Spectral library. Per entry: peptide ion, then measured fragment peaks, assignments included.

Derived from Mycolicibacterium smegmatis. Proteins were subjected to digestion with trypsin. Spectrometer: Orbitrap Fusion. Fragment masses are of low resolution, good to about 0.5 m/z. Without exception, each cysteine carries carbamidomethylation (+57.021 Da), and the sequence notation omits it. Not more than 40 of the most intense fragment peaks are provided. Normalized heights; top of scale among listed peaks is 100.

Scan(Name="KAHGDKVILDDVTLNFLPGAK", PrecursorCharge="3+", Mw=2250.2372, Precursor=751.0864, m_z=[963.41, 961.53, 960.58, 884.44, 859.60, 849.54, 754.16, 747.48, 746.39, 736.49, 729.40, 646.42, 632.58, 597.02, 589.59, 540.19, 539.33, 497.19, 485.31, 482.10, 467.88, 440.29, 425.37, 411.99, 411.25, 375.15, 373.20, 372.23, 368.44, 354.28, 344.10, 319.26, 226.10, 215.22, 201.10, 200.19, 199.21, 187.14, 136.09, 129.22], intensity=[7, 15, 23, 7, 11, 8, 7, 8, 22, 10, 7, 9, 17, 23, 7, 7, 8, 7, 10, 15, 15, 7, 13, 7, 16, 8, 22, 100, 11, 9, 7, 7, 13, 7, 7, 10, 10, 12, 8, 16], label=["", "y9 iso1", "y9", "", "y8", "b8", "", "y7 iso1", "y7", "b7", "y7-NH3", "b12²⁺", "", "b11²⁺", "", "", "b10²⁺", "", "y5", "b9²⁺", "", "", "b8²⁺", "", "", "", "y4 iso1", "y4", "", "y4-H2O", "", "", "", "", "", "b2", "", "", "", ""])
Match probability: 0.99

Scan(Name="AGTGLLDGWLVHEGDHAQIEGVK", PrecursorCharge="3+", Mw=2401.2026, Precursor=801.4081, m_z=[1174.60, 1086.93, 1053.61, 1032.50, 1002.07, 992.58, 991.71, 945.69, 937.22, 919.47, 906.85, 888.56, 887.91, 824.60, 775.48, 769.03, 733.60, 660.77, 557.74, 545.28, 444.24, 400.24, 382.23, 372.27, 355.23, 354.29, 303.24, 272.21, 243.14, 200.12, 199.12, 193.10, 185.13, 175.16, 159.13, 157.14, 147.14, 136.19, 130.15, 129.20], intensity=[34, 40, 62, 41, 80, 48, 41, 100, 43, 51, 35, 65, 51, 40, 38, 42, 43, 52, 48, 38, 35, 39, 37, 42, 43, 47, 42, 41, 34, 40, 44, 58, 72, 62, 86, 37, 49, 71, 75, 58], label=["", "y20²⁺", "y10", "", "y18²⁺", "", "", "y17²⁺", "", "", "", "", "y16²⁺", "", "", "", "", "y12²⁺", "", "y5", "", "b5", "", "", "", "", "y3", "", "", "", "", "", "", "", "immonium W", "", "y1", "", "", "b2"])
Match probability: 0.99